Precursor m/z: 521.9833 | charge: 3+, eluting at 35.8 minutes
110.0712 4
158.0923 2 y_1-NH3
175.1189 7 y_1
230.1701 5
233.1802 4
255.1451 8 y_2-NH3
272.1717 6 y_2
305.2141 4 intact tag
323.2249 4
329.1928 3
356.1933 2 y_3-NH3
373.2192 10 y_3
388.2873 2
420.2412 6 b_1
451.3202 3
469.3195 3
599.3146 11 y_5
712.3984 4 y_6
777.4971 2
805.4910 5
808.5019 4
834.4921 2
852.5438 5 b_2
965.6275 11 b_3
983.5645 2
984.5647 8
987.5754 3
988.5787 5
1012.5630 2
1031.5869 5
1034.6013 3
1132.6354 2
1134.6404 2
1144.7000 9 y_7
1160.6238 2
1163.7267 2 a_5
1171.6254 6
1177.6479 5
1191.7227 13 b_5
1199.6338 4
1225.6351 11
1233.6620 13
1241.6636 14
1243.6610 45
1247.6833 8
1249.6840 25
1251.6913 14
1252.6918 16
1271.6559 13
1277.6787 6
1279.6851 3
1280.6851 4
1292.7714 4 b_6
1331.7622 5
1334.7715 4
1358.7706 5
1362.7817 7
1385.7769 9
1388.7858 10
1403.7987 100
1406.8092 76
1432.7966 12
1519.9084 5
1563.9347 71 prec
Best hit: (+304.21)-DK(+304.21)LPETPR
Confidence: 90%
Alternatives: none close
PTMs: a TMTpro tag on the N-terminus and a TMTpro tag on K2; Elemental formula: C57[13C]14H120N14[15N]4O20; Mass error: +0.2 ppm; Share of listed intensity explained: 26%; Bond coverage: 6 of 7; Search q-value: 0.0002; Source protein: Coiled-coil domain containing 92 (Ccdc92, A0ABK0LGU1); Position in protein: 179-186; Protein's organism: Rattus norvegicus; Precursor neutral mass: 1562.928 Da

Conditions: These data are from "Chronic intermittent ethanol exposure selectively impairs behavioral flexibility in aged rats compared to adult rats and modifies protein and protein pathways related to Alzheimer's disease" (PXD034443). The biological source of the sample is Rattus norvegicus. Conditions of this sample: material: hippocampus; time: aged (70 weeks old at start); tmt mix: ethanol gavage and water gavage rats; fraction: 1. Digestion: trypsin. Instrument: Q Exactive HF.